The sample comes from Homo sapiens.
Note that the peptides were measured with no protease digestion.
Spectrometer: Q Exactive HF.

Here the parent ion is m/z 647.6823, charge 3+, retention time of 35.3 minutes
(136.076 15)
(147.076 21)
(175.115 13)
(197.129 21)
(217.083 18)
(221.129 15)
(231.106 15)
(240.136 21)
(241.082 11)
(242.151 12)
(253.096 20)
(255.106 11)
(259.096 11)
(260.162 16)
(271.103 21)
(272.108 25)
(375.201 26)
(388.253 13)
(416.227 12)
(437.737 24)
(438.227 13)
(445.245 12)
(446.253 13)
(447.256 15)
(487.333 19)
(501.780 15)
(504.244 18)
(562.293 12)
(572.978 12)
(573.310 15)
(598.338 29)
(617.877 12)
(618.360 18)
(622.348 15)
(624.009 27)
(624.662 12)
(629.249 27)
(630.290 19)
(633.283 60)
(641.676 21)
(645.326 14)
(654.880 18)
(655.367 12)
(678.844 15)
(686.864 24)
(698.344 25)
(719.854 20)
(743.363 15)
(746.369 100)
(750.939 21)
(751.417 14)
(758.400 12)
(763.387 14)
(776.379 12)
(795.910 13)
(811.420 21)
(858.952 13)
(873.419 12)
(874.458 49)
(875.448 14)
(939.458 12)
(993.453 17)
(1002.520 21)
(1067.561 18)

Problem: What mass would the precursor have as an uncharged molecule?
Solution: The value is 1940.025 Da, the product of (m/z − 1.00728) and 3.

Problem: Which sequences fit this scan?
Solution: [Gln->pyro-Glu]-QLSEKEIQKKIEEERA [high]

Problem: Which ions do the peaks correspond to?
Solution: 375.201 y3; 504.244 y4; 633.283 y5; 746.369 y6; 874.458 y7; 437.737 y7++; 501.780 y8++; 622.348 y10++; 686.864 y11++; 858.952 y14++; 572.978 y14+++; 698.344 b6; 811.420 b7; 1067.561 b9; 598.338 b10++; 654.880 b11++; 197.129 a2; 641.676 precursor-H2O+++; 217.083 internal SE; 242.151 internal IQ; 573.310 y14+++ M+1